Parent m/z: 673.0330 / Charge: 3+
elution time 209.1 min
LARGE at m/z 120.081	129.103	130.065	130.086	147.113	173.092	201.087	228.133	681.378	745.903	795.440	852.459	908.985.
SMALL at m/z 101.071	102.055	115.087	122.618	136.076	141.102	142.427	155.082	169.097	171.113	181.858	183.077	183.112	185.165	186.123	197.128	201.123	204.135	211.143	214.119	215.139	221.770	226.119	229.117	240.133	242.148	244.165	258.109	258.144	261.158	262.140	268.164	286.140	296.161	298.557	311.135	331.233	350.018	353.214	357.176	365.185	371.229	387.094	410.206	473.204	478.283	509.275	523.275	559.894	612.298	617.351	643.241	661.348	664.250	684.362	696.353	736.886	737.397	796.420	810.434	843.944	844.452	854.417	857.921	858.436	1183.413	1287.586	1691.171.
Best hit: EAINVEQAFQTIARN[Deamidated]ALK, probability 0.60; EAINVEQAFQ[Deamidated]TIARNALK, probability 0.30
The doubt is over which residue is modified.
Protein: Ras-related protein Rab-7a (RAB7A, P51149) | Residues: 158-175 | Species: Homo sapiens | Precursor neutral mass: 2016.077 Da
Peak annotations (first sequence):
147.113  y1+ +K
331.233  y3+ +AL
617.351  y11++
681.378  y12++ +Q
745.903  y13++ +E
795.440  y14++ +V
852.459  y15++ +N
201.087  b2+ +EA
129.103  y1-H2O+
130.086  y1-NH3+
737.397  y13-NH3++
843.944  y15-NH3++
183.077  b2-H2O+
296.161  b3-H2O+
410.206  b4-H2O+
509.275  b5-H2O+
102.055  a1+
173.092  a2+
186.123  internal-NV-CO
197.128  internal-TI-H2O
201.123  internal-VE-CO
214.119  internal-NV
215.139  internal-TI
228.133  internal-IN
229.117  internal-VE
258.109  internal-EQ
357.176  internal-VEQ
101.071  imm. Q
120.081  imm. F
844.452  y15-NH3++ iso1

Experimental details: The sample was obtained from Homo sapiens. Conditions of this sample: material: colorectal tissue, microdissected cells (FFPE); clinical group: adenoma. Proteins were proteolysed with trypsin. Method used for fragmentation: HCD.